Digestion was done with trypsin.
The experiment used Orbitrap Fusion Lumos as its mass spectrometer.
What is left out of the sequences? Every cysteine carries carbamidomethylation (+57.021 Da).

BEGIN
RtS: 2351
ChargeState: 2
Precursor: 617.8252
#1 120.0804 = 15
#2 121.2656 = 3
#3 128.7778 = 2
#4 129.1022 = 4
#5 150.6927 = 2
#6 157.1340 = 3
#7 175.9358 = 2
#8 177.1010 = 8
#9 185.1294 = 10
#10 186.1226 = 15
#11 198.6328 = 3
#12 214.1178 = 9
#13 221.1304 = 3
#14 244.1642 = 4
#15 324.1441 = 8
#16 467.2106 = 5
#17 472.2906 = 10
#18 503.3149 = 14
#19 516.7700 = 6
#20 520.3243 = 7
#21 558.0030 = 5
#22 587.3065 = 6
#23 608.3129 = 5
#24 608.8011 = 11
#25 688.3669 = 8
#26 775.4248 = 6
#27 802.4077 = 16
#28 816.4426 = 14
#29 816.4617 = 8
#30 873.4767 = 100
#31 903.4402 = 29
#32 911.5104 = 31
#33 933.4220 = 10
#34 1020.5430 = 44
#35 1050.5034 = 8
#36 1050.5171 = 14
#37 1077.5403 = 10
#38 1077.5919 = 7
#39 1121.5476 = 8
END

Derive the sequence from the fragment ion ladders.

The precursor m/z of 617.8252 at charge 2+ translates to a neutral mass of 1233.636 Da.

Here is the y series, read from the C-terminus and starting from water plus a proton (19.018):
y 472.2906: +453.2728 = a gap of unknown composition
y 587.3065: +115.0159 = D
y 688.3669: +101.0604 = T
y 802.4077: +114.0408 = N
y 903.4402: +101.0325 = T
y 1050.5171: +147.0769 = F
y 1121.5476: +71.0305 = A
From the final y ion to the full peptide (MH+): 113.10 = L/I

The steps fix LAFTNTD[453.2728 Da], where a mass stands for residues that they leave open. L = Leu or Ile.

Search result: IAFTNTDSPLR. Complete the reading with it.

SPLR accounts for the 453.2728 gap (calc. 453.270).
Whole peptide: calculated 1233.635 Da, measured 1233.636.

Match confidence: almost certain, 99%
Labelled peaks:
| m/z | ion |
|---|---|
| 472.2906 | y4 |
| 587.3065 | y5 |
| 688.3669 | y6 |
| 802.4077 | y7 |
| 903.4402 | y8 |
| 1050.5171 | y9 |
| 1121.5476 | y10 |
| 185.1294 | b2 |
| 157.1340 | a2 |
| 120.0804 | imm. F |